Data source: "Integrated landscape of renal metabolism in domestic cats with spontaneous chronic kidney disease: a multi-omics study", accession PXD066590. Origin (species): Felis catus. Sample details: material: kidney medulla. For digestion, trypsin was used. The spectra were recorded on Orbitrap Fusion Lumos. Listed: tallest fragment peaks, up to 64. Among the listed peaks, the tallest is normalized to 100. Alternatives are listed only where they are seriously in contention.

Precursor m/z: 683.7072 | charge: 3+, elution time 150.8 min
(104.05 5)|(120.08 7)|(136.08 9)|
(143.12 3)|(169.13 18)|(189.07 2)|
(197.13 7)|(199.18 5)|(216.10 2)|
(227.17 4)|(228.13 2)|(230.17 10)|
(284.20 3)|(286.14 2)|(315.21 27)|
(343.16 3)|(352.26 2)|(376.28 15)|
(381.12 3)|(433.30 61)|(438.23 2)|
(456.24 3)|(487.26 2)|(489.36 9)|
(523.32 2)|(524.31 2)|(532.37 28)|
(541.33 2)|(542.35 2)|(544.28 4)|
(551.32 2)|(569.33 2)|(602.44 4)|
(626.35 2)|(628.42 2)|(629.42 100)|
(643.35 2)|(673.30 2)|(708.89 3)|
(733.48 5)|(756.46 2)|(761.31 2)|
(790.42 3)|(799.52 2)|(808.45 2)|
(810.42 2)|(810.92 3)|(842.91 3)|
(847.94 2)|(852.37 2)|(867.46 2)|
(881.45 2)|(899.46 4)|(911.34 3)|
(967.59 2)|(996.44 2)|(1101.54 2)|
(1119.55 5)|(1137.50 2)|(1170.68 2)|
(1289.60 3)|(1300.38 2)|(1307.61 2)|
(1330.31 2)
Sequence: ILGLGDLGC[Carbamidomethyl]YGMGIPVGK[TMT6plex], probability 99%
Modified residues: carbamidomethylation on C9 and a TMT 6/10/11-plex tag on K18 | Chemical formula: C89[13C]4H154N21[15N]O25S2 | Theoretical neutral mass: 2048.1001 Da | Backbone bonds with an ion: 11 of 17 | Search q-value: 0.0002 | Precursor neutral mass: 2048.100 Da
Annotation: 376.28 -> y(1), 433.30 -> y(2), 532.37 -> y(3), 629.42 -> y(4), 315.21 -> y(4) 2+, 799.52 -> y(6), 227.17 -> b(2), 284.20 -> b(3), 569.33 -> b(6), 899.46 -> b(9), 1119.55 -> b(11), 1307.61 -> b(13), 551.32 -> b(6)-H2O, 881.45 -> b(9)-H2O, 1101.54 -> b(11)-H2O, 1289.60 -> b(13)-H2O, 199.18 -> a(2), 541.33 -> a(6), 169.13 -> PV-CO internal, 189.07 -> GM internal, 197.13 -> PV internal, 228.13 -> GLG internal, 286.14 -> LGD internal, 343.16 -> GLGD internal, 381.12 -> GC[Carbamidomethyl]Y internal, 104.05 -> immonium M, 136.08 -> immonium Y, 230.17 -> cleaved tag